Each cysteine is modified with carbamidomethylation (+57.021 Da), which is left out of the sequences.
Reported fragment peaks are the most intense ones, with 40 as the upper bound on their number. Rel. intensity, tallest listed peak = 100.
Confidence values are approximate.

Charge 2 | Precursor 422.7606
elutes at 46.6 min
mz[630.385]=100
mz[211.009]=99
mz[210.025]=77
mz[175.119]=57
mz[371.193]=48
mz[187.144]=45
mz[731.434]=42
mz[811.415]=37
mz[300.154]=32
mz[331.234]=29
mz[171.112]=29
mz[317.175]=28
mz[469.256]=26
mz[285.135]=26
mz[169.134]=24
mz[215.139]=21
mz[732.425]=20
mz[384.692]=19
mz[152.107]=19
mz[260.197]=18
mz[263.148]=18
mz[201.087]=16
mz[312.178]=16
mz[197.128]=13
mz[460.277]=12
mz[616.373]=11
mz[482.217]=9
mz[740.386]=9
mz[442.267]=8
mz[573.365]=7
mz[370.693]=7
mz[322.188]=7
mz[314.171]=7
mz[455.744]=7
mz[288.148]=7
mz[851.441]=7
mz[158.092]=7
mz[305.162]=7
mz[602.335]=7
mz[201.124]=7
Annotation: a2 at 187.144, b2-H2O at 197.128, b2 at 215.139, y2 at 260.197, internal GLE at 300.154, internal LEA at 314.171, y3 at 331.234, internal GLEA at 371.193, y4-H2O at 442.267, y4 at 460.277, y5 at 573.365, y6 at 630.385, y7 at 731.434
Putative peptide: LTGLEALK
Est. probability: 0.99
PTMs: none
Monoisotopic mass: 843.5066 Da
Explained intensity: 39%
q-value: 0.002
Stretches of unproven order: L7-K8

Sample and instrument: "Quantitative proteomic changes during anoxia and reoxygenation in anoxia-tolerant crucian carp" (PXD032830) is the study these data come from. Recorded for this sample: organism: Carassius carassius. The peptides come from proteins digested with trypsin. The data come from Q Exactive.